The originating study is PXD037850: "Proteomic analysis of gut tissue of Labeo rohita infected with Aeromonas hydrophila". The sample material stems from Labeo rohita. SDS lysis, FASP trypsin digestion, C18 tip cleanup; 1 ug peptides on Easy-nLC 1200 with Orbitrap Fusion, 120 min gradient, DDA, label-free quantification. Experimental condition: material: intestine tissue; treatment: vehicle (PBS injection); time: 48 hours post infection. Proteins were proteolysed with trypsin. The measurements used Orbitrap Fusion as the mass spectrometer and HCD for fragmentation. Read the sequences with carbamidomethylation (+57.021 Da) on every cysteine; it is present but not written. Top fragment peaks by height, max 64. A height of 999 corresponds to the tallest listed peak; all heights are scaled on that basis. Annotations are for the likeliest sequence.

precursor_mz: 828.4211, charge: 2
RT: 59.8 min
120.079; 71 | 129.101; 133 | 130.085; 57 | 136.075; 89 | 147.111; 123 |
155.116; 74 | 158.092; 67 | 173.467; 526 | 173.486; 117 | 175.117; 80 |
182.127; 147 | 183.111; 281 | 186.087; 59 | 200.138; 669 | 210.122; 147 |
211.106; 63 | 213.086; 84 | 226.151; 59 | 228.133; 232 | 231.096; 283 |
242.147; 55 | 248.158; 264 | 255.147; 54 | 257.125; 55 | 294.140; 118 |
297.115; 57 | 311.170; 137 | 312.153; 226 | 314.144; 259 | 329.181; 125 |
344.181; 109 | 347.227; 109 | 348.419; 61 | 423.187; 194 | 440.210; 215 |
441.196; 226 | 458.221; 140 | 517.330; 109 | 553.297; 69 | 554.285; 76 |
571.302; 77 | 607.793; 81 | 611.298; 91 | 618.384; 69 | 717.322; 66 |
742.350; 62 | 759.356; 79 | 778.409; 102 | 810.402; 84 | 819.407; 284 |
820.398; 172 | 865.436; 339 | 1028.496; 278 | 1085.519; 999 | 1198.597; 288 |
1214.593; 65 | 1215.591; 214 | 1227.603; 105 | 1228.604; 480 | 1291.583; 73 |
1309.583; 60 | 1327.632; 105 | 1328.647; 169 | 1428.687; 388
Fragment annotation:
* 147.111 = y1 +K
* 248.158 = y2 +T
* 347.227 = y3 +V
* 517.330 = y5 +GL
* 618.384 = y6 +T
* 778.409 = y7 +C
* 865.436 = y8 +S
* 1028.496 = y9 +Y
* 1085.519 = y10 +G
* 1198.597 = y11 +L
* 1327.632 = y12 +E
* 1428.687 = y13 +T
* 228.133 = b2 +QV
* 329.181 = b3 +T
* 458.221 = b4 +E
* 571.302 = b5 +L
* 1309.583 = b12
* 129.101 = y1-H2O
* 130.085 = y1-NH3
* 210.122 = b2-H2O
* 211.106 = b2-NH3
* 311.170 = b3-H2O
* 312.153 = b3-NH3
* 440.210 = b4-H2O
* 441.196 = b4-NH3
* 553.297 = b5-H2O
* 554.285 = b5-NH3
* 611.298 = b6-NH3
* 1291.583 = b12-H2O
* 200.138 = a2
* 819.407 = parent-H2O^2+
* 213.086 = internal TE-H2O
* 231.096 = internal TE
* 344.181 = internal TEL
* 136.075 = imm. Y
* 1328.647 = y12 13C
Call: QVTELGYSCTGLVTK (confidence 99%)
Modifications: only the fixed ones | Chemical formula: C71H118N18O25S | Precursor mass error: +2.4 ppm | Share of listed intensity explained: 65% | Bonds covered: 12 of 14 | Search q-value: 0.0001 | Neutral mass: 1654.828 Da | Stretches of unproven order: Q1-V2, G11-L12